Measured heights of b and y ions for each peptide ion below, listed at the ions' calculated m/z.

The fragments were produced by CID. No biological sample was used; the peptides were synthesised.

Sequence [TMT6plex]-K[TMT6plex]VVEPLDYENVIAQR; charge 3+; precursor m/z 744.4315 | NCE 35
(293.687 70) (y5²⁺)
(303.178 10) (y2)
(343.752 120) (b2²⁺)
(374.215 50) (y3)
(393.286 180) (b3²⁺)
(457.807 609) (b4²⁺)
(487.299 100) (y4)
(506.334 170) (b5²⁺)
(554.275 20) (y9²⁺)
(562.876 130) (b6²⁺)
(586.367 50) (y5)
(587.428 60) (b1)
(620.389 999) (b7²⁺)
(659.344 70) (y11²⁺)
(686.497 50) (b2)
(700.410 190) (y6)
(701.921 120) (b8²⁺)
(723.865 10) (y12²⁺)
(766.442 170) (b9²⁺)
(785.565 70) (b3)
(822.933 30) (y14²⁺)
(823.464 330) (b10²⁺)
(829.453 130) (y7)
(872.998 220) (b11²⁺)
(914.608 210) (b4)
(929.540 70) (b12²⁺)
(965.059 30) (b13²⁺)
(992.516 430) (y8)
(1029.088 40) (b14²⁺)
(1107.543 170) (y9)
(1124.744 10) (b6)
(1220.627 30) (y10)
(1239.771 20) (b7)
(1317.680 270) (y11)
(1446.722 50) (y12)
(1545.791 30) (y13)
(1644.859 10) (y14)

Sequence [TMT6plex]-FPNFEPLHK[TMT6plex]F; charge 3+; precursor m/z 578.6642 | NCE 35
(330.705 280) (y3²⁺)
(377.239 100) (b1)
(387.247 30) (y4²⁺)
(435.774 390) (y5²⁺)
(523.344 999) (y2)
(588.334 160) (b3)
(606.324 130) (b8²⁺)
(660.403 250) (y3)
(679.377 90) (y9²⁺)
(735.403 140) (b4)
(773.487 60) (y4)
(864.445 519) (b5)
(870.540 200) (y5)
(999.582 30) (y6)
(1074.582 120) (b7)

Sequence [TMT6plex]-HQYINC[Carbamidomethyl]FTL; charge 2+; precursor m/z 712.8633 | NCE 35
(233.150 46) (y2)
(367.229 93) (b1)
(380.218 46) (y3)
(386.221 46) (b4²⁺)
(443.243 232) (b5²⁺)
(495.288 163) (b2)
(523.258 883) (b6²⁺)
(540.249 70) (y4)
(596.792 813) (b7²⁺)
(647.316 999) (b8²⁺)
(654.292 163) (y5)
(658.351 232) (b3)
(767.376 70) (y6)
(771.435 651) (b4)
(885.478 395) (b5)
(930.439 46) (y7)
(1045.509 186) (b6)
(1058.498 46) (y8)
(1192.577 139) (b7)

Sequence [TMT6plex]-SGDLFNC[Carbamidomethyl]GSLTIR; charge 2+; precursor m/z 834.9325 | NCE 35
(288.203 10) (y2)
(317.202 50) (b1)
(374.224 50) (b2)
(389.251 20) (y3)
(489.251 999) (b3)
(502.335 30) (y4)
(589.367 20) (y5)
(602.335 140) (b4)
(646.388 80) (y6)
(749.403 160) (b5)
(806.419 80) (y7)
(863.446 120) (b6)
(920.462 130) (y8)
(1023.477 60) (b7)
(1067.530 150) (y9)
(1080.498 40) (b8)
(1167.530 70) (b9)
(1180.614 829) (y10)
(1280.614 70) (b10)
(1295.641 20) (y11)
(1352.663 80) (y12)
(1381.662 60) (b11)
(1494.746 80) (b12)

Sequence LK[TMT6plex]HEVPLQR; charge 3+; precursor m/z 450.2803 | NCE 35
(175.119 40) (y1)
(257.161 40) (y4²⁺)
(303.178 20) (y2)
(304.708 350) (b3²⁺)
(369.229 549) (b4²⁺)
(416.262 100) (y3)
(418.763 999) (b5²⁺)
(439.746 490) (y7²⁺)
(467.290 20) (b6²⁺)
(471.349 340) (b2)
(513.314 809) (y4)
(523.832 70) (b7²⁺)
(587.861 60) (b8²⁺)
(608.408 30) (b3)
(612.383 330) (y5)
(618.375 40) (y8²⁺)
(741.425 160) (y6)
(836.519 20) (b5)

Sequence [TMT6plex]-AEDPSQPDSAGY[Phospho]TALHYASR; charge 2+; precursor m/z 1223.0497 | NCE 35
(430.250 90) (b2)
(496.251 40) (y4)
(545.277 999) (b3)
(633.310 60) (y5)
(688.803 40) (y12²⁺)
(729.362 50) (b5)
(746.394 70) (y6)
(794.843 40) (y14²⁺)
(817.432 170) (y7)
(857.420 210) (b6)
(858.872 50) (y15²⁺)
(902.389 10) (y16²⁺)
(918.479 100) (y8)
(950.915 40) (y17²⁺)
(954.473 50) (b7)
(975.428 80) (b16²⁺)
(1008.428 40) (y18²⁺)
(1056.959 20) (b17²⁺)
(1069.500 579) (b8)
(1072.950 60) (y19²⁺)
(1092.478 40) (b18²⁺)
(1135.994 70) (b19²⁺)
(1156.532 210) (b9)
(1161.509 150) (y9)
(1284.591 10) (b11)
(1289.567 40) (y11)
(1376.599 430) (y12)
(1491.626 20) (y13)
(1527.620 30) (b12)
(1588.679 220) (y14)
(1628.668 10) (b13)
(1699.705 40) (b14)
(1803.770 200) (y16)
(1812.789 60) (b15)
(1900.823 549) (y17)
(1949.848 40) (b16)

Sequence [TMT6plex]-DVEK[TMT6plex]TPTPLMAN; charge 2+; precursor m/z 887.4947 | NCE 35
(335.138 10) (y3)
(345.197 110) (b1)
(444.266 40) (b2)
(545.275 120) (y5)
(564.837 10) (b6²⁺)
(573.308 130) (b3)
(601.344 50) (y9²⁺)
(615.361 320) (b7²⁺)
(663.887 50) (b8²⁺)
(665.866 60) (y10²⁺)
(715.400 40) (y11²⁺)
(720.429 969) (b9²⁺)
(743.376 70) (y7)
(785.949 839) (b10²⁺)
(821.468 999) (b11²⁺)
(844.423 40) (y8)
(930.566 150) (b4)
(1031.614 240) (b5)
(1128.667 10) (b6)
(1201.681 80) (y9)
(1229.714 300) (b7)
(1330.724 20) (y10)
(1429.792 40) (y11)
(1439.851 20) (b9)